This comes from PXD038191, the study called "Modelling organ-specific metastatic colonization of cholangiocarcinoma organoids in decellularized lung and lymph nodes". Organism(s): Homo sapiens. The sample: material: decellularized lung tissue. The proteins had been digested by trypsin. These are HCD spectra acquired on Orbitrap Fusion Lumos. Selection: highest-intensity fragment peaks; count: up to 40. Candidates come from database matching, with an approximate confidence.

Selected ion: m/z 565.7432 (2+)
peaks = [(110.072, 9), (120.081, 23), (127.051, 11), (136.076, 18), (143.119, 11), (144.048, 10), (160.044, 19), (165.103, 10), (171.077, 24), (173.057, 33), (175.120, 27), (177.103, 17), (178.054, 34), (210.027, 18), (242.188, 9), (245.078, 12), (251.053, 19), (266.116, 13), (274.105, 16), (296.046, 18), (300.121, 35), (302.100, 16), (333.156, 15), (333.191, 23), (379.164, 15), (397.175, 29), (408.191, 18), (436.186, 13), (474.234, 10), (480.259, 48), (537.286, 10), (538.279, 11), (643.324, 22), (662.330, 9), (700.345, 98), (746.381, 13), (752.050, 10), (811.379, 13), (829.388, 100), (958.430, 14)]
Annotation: 175.120 is y1 +R, 333.191 is y3 +GT, 480.259 is y4 +F, 643.324 is y5 +Y, 700.345 is y6 +G, 829.388 is y7 +E, 958.430 is y8 +E, 173.057 is b2 +GN(deam), 302.100 is b3 +E, 811.379 is y7-H2O, 274.105 is a3, 245.078 is int. N(deam)E, 120.081 is imm. F, 136.076 is imm. Y
Best candidate: GN(deam)EEGYFGTR
Est. probability: 0.95
Modifications: deamidation on N2 | Explained intensity: 53% | Bond coverage: 7 of 9 | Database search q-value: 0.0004 | Protein match: Fibulin-2 (FBLN2, P98095) | Residues: 1124-1133 | Residues the ladder does not order: G1-N2, G8-T9